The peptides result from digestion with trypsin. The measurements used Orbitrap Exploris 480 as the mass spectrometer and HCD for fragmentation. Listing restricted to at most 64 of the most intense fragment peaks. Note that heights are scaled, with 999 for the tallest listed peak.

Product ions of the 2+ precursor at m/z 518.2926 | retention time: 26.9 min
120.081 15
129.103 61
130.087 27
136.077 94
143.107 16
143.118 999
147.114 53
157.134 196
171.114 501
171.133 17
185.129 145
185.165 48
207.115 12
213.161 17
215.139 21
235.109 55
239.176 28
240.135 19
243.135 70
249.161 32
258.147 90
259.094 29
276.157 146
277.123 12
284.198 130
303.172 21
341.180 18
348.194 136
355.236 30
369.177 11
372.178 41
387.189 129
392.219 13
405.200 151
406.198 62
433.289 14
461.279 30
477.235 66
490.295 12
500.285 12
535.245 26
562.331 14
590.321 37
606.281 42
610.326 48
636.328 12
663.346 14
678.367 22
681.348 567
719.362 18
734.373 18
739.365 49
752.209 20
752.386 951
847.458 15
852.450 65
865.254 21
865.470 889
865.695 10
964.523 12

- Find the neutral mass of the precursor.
  1034.571 Da, calculated as (m/z − 1.00728) × 2.

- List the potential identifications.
  AVIAYLEEK
Confidence: secure, 99%

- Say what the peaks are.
  147.114 y1; 276.157 y2; 405.200 y3; 681.348 y5; 341.180 y5²⁺; 752.386 y6; 865.470 y7; 171.114 b2; 284.198 b3; 355.236 b4; 129.103 y1-H2O; 130.087 y1-NH3; 258.147 y2-H2O; 387.189 y3-H2O; 734.373 y6-H2O; 847.458 y7-H2O; 500.285 b5-H2O; 143.118 a2; 185.165 VI-CO internal; 207.115 AY-CO internal; 213.161 VI internal; 215.139 LE-CO internal; 235.109 AY internal; 243.135 LE internal; 259.094 EE internal; 348.194 IAY internal; 372.178 LEE internal; 406.198 YLE internal; 461.279 IAYL internal; 477.235 AYLE internal; 535.245 YLEE internal; 136.077 imm Y
Probably co-isolated: AILEFASASK, charge 2, m/z 518.79; its peaks: 185.129 b2; 392.219 y4; 610.326 y6; 739.365 y7; 852.450 y8